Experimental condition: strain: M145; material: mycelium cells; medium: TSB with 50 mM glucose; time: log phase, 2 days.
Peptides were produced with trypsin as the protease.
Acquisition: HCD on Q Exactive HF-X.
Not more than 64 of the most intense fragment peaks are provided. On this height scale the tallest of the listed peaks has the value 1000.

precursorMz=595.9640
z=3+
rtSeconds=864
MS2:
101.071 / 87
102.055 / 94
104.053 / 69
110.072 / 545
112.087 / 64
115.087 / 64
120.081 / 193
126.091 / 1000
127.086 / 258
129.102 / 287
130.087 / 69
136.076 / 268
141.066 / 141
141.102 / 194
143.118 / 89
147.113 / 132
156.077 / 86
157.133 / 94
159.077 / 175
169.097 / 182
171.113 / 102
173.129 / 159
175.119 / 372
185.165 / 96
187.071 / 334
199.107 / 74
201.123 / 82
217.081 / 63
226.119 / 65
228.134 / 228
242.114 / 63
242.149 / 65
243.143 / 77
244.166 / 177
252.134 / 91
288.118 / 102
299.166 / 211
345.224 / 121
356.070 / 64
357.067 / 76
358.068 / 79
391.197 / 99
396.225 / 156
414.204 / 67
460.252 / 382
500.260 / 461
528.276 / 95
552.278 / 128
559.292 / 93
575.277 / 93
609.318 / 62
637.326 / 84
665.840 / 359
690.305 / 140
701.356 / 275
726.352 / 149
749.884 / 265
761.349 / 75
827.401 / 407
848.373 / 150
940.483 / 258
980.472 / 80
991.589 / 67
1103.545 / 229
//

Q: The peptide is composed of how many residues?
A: It contains 16 residues.

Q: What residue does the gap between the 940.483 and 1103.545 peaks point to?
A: The gap amounts to 163.062; the matching residue is tyrosine (Y) at residue mass 163.063.

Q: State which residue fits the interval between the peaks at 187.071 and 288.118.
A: That is a gap of 101.047, so it matches threonine (T) (residue mass 101.048).

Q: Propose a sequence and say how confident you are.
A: ADTPAGK(+42.01)YLTEHGVER - almost certain, 99%

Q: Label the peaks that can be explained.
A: Imm-E 102.06 | Imm-H 110.07 | Imm-R-NH3 112.09 | Imm-K(ac)-NH3 126.09 | Imm-Y 136.08 | int(PA-CO) 141.10 | Imm-K(ac) 143.12 | a2 159.08 | int(PA) 169.10 | int(TP-CO) 171.11 | y1 175.12 | b2 187.07 | int(TP) 199.11 | int(DT) 217.08 | int(PAG) 226.12 | int(GK(+42.01)) 228.13 | b3 288.12 | int(GK(+42.01)Y) 391.20 | int(PAGK(+42.01)) 396.23 | y7 2+ 414.20 | y4 460.25 | y13 3+ 500.26 | y9 2+ 552.28 | y10 2+ 637.33 | y11 2+ 665.84 | y12 2+ 701.36 | y6 726.35 | y13 2+ 749.88 | y7 827.40 | y8 940.48 | y9 1103.55